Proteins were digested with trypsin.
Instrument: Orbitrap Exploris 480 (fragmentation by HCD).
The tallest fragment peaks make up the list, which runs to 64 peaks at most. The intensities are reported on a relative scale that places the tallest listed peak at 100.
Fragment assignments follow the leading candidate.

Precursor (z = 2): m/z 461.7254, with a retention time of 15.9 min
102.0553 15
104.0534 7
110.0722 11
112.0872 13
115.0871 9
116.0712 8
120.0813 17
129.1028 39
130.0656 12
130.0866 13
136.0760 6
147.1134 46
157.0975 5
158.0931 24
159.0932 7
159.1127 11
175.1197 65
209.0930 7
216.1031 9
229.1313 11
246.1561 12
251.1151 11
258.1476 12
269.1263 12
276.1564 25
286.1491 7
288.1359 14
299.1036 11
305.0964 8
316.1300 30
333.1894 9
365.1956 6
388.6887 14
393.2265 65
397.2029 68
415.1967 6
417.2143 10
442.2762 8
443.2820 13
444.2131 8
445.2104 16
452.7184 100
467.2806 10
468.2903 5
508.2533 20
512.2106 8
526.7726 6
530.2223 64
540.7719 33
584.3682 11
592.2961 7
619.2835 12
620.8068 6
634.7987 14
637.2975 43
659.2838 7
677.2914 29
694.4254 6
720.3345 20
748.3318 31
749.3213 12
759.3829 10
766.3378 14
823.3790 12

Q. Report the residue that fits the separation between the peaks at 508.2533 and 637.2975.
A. Delta = 129.0442; match: glutamate (E) (residue mass 129.0426).

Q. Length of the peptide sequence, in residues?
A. 7 residues long.

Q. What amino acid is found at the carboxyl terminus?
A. The residue is arginine (R).

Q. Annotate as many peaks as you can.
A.
452.7184,p-18^2
397.2029,y6^2
393.2265,y3
175.1197,y1
530.2223,b4
637.2975,y5
748.3318,b6
677.2914,b5
158.0931,y1-17
508.2533,y4
720.3345,a6
120.0813,Imm-F
102.0553,a1
388.6887,y6-17^2
112.0872,Imm-R-17
619.2835,y5-18
246.1561,y2
269.1263,b2-17
229.1313,y2-17
512.2106,b4-18
286.1491,b2
659.2838,b5-18
415.1967,b3

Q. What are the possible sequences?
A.
  EREDFAR | high

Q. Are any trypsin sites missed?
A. After R2; 1 in total.

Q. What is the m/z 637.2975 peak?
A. The signal at m/z 637.2975 is annotated y5: the last 5 residues (EDFAR), charge 1+.